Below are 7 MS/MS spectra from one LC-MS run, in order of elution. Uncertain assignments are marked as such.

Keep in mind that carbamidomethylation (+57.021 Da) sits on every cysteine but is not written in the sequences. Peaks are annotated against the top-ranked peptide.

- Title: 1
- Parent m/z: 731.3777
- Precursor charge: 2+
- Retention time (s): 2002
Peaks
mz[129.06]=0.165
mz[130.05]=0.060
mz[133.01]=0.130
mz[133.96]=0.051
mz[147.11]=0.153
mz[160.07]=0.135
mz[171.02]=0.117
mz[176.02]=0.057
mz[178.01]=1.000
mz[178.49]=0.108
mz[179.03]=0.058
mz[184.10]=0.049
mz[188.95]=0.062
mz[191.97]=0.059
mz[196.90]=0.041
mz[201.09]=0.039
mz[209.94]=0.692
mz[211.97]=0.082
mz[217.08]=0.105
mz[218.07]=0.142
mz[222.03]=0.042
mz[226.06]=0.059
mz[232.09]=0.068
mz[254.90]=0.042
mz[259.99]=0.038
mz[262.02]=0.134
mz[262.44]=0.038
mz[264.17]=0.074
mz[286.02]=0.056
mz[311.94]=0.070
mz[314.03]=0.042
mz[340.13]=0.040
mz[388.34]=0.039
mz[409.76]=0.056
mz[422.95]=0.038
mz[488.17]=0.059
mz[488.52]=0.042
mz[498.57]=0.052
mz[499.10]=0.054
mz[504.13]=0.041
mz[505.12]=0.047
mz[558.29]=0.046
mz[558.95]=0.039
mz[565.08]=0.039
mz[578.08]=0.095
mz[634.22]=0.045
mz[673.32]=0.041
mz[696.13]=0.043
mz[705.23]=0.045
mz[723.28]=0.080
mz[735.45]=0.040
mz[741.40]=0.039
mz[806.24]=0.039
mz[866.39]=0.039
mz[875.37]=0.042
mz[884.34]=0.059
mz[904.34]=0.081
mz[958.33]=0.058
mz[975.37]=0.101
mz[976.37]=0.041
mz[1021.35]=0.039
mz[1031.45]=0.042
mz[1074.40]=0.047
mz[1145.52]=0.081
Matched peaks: 129.06 (y1-H2O+) | 147.11 (y1+) | 184.10 (a2+) | 201.09 (y2-NH3+) | 211.97 (b2+) | 218.07 (y2+) | 340.13 (b3+) | 388.34 (y4+) | 558.29 (y6+) | 578.08 (b5+) | 723.28 (b6-H2O+) | 741.40 (b6+) | 866.39 (y8-H2O+) | 884.34 (y8+) | 904.34 (b7+) | 958.33 (b8-NH3+) | 975.37 (b8+) | 976.37 (b8+ isotope) | 1074.40 (b9+) | 1145.52 (b10+)
Match: NPQTHYYAVAVAK 99%
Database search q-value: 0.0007

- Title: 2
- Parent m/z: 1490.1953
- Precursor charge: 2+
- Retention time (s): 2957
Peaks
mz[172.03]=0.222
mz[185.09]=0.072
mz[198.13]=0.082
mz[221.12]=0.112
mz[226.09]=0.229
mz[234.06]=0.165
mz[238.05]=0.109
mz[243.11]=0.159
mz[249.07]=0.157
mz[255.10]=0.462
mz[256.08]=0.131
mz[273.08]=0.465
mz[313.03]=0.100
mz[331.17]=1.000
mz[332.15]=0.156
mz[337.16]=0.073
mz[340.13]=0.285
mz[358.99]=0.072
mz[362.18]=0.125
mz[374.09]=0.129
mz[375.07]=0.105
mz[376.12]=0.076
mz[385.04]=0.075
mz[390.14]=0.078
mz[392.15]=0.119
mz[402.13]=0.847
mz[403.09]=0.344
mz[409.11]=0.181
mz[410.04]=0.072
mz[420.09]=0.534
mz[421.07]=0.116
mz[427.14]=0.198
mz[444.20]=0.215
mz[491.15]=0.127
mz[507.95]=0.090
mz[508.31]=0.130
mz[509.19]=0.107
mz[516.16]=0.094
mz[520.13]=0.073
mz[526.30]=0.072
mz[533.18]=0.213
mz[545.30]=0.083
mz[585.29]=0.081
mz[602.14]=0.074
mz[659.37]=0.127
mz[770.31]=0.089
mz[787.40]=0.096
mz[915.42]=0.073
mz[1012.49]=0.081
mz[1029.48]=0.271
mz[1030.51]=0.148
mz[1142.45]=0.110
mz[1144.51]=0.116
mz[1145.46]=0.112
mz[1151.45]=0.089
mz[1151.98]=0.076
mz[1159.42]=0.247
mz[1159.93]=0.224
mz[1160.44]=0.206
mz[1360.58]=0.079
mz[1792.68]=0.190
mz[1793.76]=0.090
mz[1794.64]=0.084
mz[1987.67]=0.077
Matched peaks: 172.03 (b1+) | 234.06 (y2+) | 255.10 (b2-H2O+) | 273.08 (b2+) | 313.03 (y3-H2O+) | 331.17 (y3+) | 392.15 (a3+) | 402.13 (b3-H2O+) | 420.09 (b3+) | 421.07 (b3+ isotope) | 427.14 (y4-NH3+) | 444.20 (y4+) | 516.16 (b4-NH3+) | 533.18 (b4+) | 545.30 (y5+) | 659.37 (y6+) | 770.31 (y7-NH3+) | 787.40 (y7+) | 915.42 (y8+) | 1012.49 (y9-NH3+) | 1029.48 (y9+) | 1030.51 (y9+ isotope) | 1144.51 (y10+) | 1151.98 (b20-H2O++) | 1159.93 (y21++) | 1360.58 (y12+) | 1792.68 (y16+) | 1793.76 (y16+ isotope)
Match: [Carbamyl]-QTFLEPQNSVSSEETDDNKQNTLPSK 90%
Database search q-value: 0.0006

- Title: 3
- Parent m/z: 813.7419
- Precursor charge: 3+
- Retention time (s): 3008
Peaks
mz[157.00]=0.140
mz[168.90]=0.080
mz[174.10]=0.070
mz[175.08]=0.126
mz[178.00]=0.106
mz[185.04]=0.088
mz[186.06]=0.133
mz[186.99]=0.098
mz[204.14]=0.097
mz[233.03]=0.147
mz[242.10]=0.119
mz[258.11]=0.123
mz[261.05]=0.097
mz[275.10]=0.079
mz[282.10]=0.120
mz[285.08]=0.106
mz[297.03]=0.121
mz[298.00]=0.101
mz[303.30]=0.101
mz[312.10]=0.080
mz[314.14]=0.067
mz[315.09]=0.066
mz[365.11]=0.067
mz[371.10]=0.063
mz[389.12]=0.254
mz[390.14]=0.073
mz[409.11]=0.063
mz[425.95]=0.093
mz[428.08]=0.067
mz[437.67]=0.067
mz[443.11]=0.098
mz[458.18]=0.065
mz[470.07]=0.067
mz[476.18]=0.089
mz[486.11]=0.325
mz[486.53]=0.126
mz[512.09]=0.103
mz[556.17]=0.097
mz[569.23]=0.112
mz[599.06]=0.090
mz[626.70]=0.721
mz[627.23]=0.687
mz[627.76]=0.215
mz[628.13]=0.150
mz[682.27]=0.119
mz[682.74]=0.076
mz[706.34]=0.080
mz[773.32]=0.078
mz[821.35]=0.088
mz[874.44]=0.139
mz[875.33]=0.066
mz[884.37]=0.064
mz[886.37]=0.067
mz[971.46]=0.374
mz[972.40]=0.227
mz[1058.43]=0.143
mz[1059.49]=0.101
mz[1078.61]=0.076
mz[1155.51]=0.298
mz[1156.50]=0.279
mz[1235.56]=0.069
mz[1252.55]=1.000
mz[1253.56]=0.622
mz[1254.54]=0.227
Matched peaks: 157.00 (b1+ or y1-H2O+) | 175.08 (y1+) | 285.08 (b2+) | 312.10 (y2+) | 314.14 (a3+) | 389.12 (y7++) | 437.67 (y8++) | 470.07 (b4+) | 486.11 (y9++) | 569.23 (y5+) | 599.06 (b5+) | 626.70 (y12++) | 706.34 (y6+) | 821.35 (y15++) | 874.44 (y8+) | 875.33 (y8+ isotope) | 971.46 (y9+) | 972.40 (y9+ isotope) | 1058.43 (y10+) | 1155.51 (y11+) | 1235.56 (y12-NH3+) | 1252.55 (y12+) | 1253.56 (y12+ isotope)
Match: [Carbamyl]-IQGQELSPYQPPSPPAHSGLHR 85% / another sequence or form 15%
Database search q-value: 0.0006

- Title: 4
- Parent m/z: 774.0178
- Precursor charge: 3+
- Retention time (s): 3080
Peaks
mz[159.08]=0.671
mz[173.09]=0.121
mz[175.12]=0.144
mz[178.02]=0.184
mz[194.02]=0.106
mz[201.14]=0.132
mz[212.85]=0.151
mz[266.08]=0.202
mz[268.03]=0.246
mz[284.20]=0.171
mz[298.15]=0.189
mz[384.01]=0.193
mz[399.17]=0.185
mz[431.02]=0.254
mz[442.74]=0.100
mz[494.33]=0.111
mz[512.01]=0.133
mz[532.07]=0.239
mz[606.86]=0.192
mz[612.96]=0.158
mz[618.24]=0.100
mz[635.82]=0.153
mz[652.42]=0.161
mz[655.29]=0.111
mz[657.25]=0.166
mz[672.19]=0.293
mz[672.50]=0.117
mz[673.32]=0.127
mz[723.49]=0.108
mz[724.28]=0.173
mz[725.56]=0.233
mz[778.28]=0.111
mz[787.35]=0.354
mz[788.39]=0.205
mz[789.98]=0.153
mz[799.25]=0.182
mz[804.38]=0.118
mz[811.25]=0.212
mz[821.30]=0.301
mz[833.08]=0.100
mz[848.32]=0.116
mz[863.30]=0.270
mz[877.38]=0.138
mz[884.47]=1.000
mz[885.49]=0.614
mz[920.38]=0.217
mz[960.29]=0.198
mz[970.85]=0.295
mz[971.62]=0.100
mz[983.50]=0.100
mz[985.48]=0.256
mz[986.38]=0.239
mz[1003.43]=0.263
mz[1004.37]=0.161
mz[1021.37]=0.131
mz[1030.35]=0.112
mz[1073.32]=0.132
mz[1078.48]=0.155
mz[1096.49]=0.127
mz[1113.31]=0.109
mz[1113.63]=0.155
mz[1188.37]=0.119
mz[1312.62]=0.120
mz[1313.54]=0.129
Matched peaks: 159.08 (imm(W)) | 175.12 (y1+) | 268.03 (b2+) | 431.02 (b3+) | 442.74 (y8++) | 532.07 (b4+) | 655.29 (y6-NH3+) | 672.19 (y6+) | 787.35 (y7+) | 788.39 (y7+ isotope) | 821.30 (b6+) | 884.47 (y8+) | 885.49 (y8+ isotope) | 920.38 (b7+) | 985.48 (y9+) | 1003.43 (b8-H2O+) | 1004.37 (b8-H2O+ isotope) | 1021.37 (b8+) | 1073.32 (b18++) | 1113.63 (y10+)
Match: [Carbamyl]-SHYTCEVTWQTPDGNQVVR 80% / another sequence or form 20%

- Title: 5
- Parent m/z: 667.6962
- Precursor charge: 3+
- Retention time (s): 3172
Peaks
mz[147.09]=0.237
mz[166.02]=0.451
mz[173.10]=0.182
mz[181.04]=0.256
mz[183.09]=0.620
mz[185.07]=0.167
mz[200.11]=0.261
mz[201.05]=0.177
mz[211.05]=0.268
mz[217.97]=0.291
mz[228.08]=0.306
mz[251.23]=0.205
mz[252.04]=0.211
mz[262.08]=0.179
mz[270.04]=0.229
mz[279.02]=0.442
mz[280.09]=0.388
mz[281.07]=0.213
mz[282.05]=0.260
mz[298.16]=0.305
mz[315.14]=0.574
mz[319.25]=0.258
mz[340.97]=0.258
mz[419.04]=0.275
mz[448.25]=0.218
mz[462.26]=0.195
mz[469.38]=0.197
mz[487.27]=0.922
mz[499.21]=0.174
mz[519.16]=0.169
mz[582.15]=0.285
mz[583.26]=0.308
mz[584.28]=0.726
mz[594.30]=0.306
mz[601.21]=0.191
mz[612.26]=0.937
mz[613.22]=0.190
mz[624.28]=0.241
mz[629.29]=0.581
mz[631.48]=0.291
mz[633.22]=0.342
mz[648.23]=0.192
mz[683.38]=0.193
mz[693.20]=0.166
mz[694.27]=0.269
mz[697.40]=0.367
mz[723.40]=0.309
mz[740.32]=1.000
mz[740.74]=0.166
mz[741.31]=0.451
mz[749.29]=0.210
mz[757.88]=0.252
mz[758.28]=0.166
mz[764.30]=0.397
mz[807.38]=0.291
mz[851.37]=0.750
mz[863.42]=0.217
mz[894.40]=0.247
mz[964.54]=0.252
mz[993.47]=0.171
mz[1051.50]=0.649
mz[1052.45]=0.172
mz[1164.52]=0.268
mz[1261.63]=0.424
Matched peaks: 147.09 (y1+) | 200.11 (b1+) | 217.97 (y2+) | 315.14 (b2+) | 319.25 (y3+) | 487.27 (y5+) | 499.21 (b4+) | 519.16 (b9++) | 583.26 (y11++) | 584.28 (y6-NH3+ or a5+) | 601.21 (y6+) | 612.26 (b5+) | 613.22 (b5+ isotope) | 631.48 (y12++) | 740.32 (b6+) | 757.88 (b13++) | 764.30 (y7+) | 851.37 (y8+) | 964.54 (y9+) | 1051.50 (y10+) | 1052.45 (y10+ isotope) | 1164.52 (y11+) | 1261.63 (y12+)
Match: [Carbamyl]-RDPSLKPLSISYNPATAK 85% / another sequence or form 15%
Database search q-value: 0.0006

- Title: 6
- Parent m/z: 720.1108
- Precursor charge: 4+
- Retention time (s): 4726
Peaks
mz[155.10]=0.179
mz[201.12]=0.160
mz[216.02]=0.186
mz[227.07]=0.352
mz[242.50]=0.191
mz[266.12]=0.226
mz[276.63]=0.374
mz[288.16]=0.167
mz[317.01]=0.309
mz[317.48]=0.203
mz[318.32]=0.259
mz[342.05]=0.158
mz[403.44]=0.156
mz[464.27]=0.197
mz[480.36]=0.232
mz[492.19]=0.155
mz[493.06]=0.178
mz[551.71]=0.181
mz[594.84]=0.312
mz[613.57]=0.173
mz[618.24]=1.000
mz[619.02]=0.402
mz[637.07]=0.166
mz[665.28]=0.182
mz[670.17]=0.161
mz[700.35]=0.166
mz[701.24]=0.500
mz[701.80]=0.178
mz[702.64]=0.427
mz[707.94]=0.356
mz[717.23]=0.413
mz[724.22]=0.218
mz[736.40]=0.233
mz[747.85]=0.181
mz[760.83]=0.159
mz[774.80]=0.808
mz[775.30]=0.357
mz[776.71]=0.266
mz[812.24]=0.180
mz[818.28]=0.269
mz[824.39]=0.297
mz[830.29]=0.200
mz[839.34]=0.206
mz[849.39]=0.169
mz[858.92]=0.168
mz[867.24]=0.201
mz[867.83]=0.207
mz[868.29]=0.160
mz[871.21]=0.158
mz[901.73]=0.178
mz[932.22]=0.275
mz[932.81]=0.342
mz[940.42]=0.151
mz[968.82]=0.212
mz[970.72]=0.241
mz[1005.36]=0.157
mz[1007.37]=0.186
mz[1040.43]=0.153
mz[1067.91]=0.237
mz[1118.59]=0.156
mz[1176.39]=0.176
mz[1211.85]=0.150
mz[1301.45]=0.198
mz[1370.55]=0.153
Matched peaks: 266.12 (b2+) | 317.01 (y2-H2O+) | 464.27 (b4+) | 618.24 (y5+) | 637.07 (b11++) | 665.28 (y12++) | 700.35 (y6-NH3+) | 701.24 (b12++) | 717.23 (y6+) | 724.22 (y19+++) | 774.80 (b13++) | 824.39 (b14++) | 830.29 (y7+) | 858.92 (b15-H2O++) | 867.83 (b15++) | 932.81 (b16++) | 1005.36 (b8+) | 1118.59 (b9+) | 1370.55 (y24++)
Match: HQVVPFHCLPGEFVSEALLVPEGCR 99%
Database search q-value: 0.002

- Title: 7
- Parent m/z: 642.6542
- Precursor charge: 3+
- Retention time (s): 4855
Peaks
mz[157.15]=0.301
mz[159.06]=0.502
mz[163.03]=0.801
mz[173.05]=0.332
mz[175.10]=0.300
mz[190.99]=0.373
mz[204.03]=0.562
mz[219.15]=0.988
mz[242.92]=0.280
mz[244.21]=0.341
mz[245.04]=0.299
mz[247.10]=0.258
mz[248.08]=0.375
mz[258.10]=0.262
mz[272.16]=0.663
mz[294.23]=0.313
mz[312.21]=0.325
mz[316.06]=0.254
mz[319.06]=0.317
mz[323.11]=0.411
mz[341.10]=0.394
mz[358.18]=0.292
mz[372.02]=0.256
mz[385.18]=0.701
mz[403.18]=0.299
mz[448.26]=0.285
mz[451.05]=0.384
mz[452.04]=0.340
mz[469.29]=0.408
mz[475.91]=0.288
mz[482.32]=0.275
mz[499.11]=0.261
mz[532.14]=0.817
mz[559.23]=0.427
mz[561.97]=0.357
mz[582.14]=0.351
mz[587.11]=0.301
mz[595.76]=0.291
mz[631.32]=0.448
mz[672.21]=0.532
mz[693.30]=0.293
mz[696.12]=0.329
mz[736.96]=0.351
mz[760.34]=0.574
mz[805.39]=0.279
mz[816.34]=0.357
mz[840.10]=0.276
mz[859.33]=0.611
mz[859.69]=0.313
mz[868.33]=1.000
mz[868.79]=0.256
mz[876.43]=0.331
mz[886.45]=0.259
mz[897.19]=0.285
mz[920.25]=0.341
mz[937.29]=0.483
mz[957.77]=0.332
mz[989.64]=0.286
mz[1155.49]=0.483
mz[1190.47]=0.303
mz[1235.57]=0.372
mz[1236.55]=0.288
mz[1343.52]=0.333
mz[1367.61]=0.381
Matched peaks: 163.03 (a1+) | 190.99 (b1+) | 204.03 (y2+) | 323.11 (y3-H2O+ or a2+) | 341.10 (y3+) | 469.29 (b7++ or y4+) | 582.14 (y5+) | 693.30 (b5+) | 868.33 (y14++) | 876.43 (y7+) | 937.29 (b7+) | 989.64 (y8+)
Match: [Carbamyl]-FCADRPFLFFIQHGK 90%
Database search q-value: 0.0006

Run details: Digestion: trypsin. Peptides were fragmented with HCD. Fragment m/z values are accurate only to about 0.5.